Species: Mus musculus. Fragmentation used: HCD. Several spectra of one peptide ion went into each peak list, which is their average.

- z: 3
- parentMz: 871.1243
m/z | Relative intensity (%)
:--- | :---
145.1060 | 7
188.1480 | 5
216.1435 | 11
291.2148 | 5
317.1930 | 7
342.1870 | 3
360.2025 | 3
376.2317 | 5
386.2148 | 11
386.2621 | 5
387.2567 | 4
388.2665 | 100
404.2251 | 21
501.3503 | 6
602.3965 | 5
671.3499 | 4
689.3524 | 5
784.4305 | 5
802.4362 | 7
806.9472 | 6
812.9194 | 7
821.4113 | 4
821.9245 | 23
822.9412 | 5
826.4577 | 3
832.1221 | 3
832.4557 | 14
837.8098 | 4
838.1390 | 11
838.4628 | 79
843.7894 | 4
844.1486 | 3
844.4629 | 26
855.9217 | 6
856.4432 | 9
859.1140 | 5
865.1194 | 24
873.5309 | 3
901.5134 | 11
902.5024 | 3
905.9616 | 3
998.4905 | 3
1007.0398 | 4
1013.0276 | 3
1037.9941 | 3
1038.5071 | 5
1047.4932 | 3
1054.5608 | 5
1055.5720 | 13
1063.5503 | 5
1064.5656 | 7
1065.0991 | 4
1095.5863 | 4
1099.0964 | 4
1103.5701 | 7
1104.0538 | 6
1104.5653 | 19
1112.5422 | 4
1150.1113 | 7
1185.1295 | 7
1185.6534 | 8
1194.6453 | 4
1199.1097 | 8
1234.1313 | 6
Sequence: (itraq4)-ATSPSTLVSTGPSSRS(ph)PATTLPK(itraq4) - 70% / (itraq4)-ATSPSTLVS(ph)TGPSSRSPATTLPK(itraq4) - 5% / (itraq4)-ATSPSTLVSTGPSS(ph)RSPATTLPK(itraq4) - 5% / (itraq4)-ATSPSTLVSTGPS(ph)SRSPATTLPK(itraq4) - 5%
Protein: Microtubule-associated protein 4 (Map4, P27546); Position in protein: 783-805; Protein's organism: Mus musculus
Ions assigned, taking the likeliest candidate: cleaved tag at 145.1060; a1 at 188.1480; b1 at 216.1435; y1 at 291.2148; b2 at 317.1930; a3 at 376.2317; b3-H2O at 386.2148; y2 at 388.2665; b3 at 404.2251; y3 at 501.3503; y4 at 602.3965; b6-H2O at 671.3499; b6 at 689.3524; b7-H2O at 784.4305; b7 at 802.4362; y15-H3PO4++ at 806.9472; b16-H3PO4++ at 821.9245; precursor-H3PO4+++ at 838.4628; y15++ at 855.9217; precursor-H2O+++ at 865.1194; b8 at 901.5134; b8 M+1 at 902.5024; b18-H3PO4++ at 905.9616; b20-H3PO4++ at 1007.0398; y8 at 1038.5071; b20-NH3++ at 1047.4932; y20-H3PO4++ at 1055.5720; b21-H3PO4++ at 1063.5503; y20-H2O++ at 1095.5863; y21-H3PO4++ at 1099.0964; b21-H2O++ at 1103.5701; b21-NH3++ at 1104.0538; y20++ at 1104.5653; b21++ at 1112.5422; y9 at 1194.6453